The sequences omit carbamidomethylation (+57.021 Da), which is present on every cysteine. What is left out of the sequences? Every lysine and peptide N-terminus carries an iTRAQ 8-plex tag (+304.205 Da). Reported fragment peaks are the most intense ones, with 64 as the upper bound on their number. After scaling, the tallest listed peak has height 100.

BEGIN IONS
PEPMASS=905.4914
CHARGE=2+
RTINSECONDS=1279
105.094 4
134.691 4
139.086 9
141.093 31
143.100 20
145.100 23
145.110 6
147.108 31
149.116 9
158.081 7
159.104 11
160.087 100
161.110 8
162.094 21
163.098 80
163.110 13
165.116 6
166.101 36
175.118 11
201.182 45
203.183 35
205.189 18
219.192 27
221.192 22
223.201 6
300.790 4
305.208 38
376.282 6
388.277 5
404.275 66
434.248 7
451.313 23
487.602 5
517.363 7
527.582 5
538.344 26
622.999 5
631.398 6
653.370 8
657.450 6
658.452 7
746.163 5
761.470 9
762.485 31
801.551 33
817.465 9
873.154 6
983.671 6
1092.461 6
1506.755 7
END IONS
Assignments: y1 = 451.313, y2 = 538.344, y3 = 653.370, b1 = 404.275, b2 = 517.363, b3 = 631.398, b5 = 817.465, a1 = 376.282, tag ion = 305.208
Match: VINADNPEDSK
Chance of being right: 0.99
Runners-up: none
Modifications: only the fixed ones; Molecular formula: C63[13C]14H128N20[15N]2O27; Calculated mass: 1808.9730 Da; Error: -2.6 ppm; Share of listed intensity explained: 21%; Cleavages seen: 7 of 10; Source protein: ATP synthase subunit beta (atpD, B0JFM7); Position in protein: 210-220; Species: Microcystis aeruginosa

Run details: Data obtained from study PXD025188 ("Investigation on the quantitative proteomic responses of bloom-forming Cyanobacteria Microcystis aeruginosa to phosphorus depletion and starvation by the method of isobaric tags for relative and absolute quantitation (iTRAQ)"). The sample originates from Microcystis aeruginosa. Experimental condition: strain: FACHB-905; material: cells; medium: BG-11 with varied phosphorus; time: 7 days; mixed conditions: phosphorus 5.4 mg/L (2 replicates), 0.054 mg/L (3 replicates), 0 mg/L (3 replicates); fraction: SCX fraction 10. Proteolytic enzyme: trypsin. Fragmentation by HCD; spectra measured on Q Exactive HF.